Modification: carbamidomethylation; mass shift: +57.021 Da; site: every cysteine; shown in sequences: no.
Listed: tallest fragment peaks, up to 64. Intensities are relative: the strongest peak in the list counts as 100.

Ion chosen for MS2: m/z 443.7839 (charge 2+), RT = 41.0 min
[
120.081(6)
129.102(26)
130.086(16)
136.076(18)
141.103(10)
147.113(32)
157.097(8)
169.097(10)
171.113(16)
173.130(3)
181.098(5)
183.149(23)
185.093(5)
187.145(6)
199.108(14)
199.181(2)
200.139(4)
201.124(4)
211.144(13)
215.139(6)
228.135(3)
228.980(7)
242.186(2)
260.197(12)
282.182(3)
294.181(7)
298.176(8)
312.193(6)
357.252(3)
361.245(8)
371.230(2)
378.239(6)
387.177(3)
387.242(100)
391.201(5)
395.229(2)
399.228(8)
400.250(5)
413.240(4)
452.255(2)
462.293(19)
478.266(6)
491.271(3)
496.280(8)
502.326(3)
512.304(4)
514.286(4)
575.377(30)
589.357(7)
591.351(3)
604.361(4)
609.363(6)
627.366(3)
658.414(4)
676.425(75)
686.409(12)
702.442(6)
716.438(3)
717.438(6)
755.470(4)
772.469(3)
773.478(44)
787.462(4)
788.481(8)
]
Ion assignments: 129.102 [y1-H2O] | 130.086 [y1-NH3] | 147.113 [y1] | 171.113 [internal-PT-CO] | 181.098 [internal-PT-H2O] | 183.149 [a2] | 187.145 [internal-TL-CO] | 199.108 [internal-PT] | 211.144 [b2] | 215.139 [internal-TL] | 242.186 [y2-H2O] | 260.197 [y2] | 294.181 [b3-H2O] | 312.193 [b3] | 361.245 [y3] | 378.239 [y7-H2O^2+] | 387.242 [y7^2+] | 413.240 [internal-PTLT] | 462.293 [y4] | 514.286 [internal-PTLTT] | 575.377 [y5] | 609.363 [b6-H2O] | 627.366 [b6] | 658.414 [y6-H2O] | 676.425 [y6] | 755.470 [y7-H2O] | 773.478 [y7]
Assignment: LPTLTTLK (confidence 0.99)
Modifications: none | Mass error: -0.3 ppm | Matched intensity: 71% | Cleavages seen: 7 of 7 | Observed mass: 885.553 Da | Order taken from the database: none

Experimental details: Sample details: organism: Metallosphaera javensis and Candidatus Micrarchaeota ARM-1; material: whole cells; treatment: co-culture with symbiont ARM-1. Digest: trypsin. Note that the data were acquired on Orbitrap Exploris 480 with HCD fragmentation.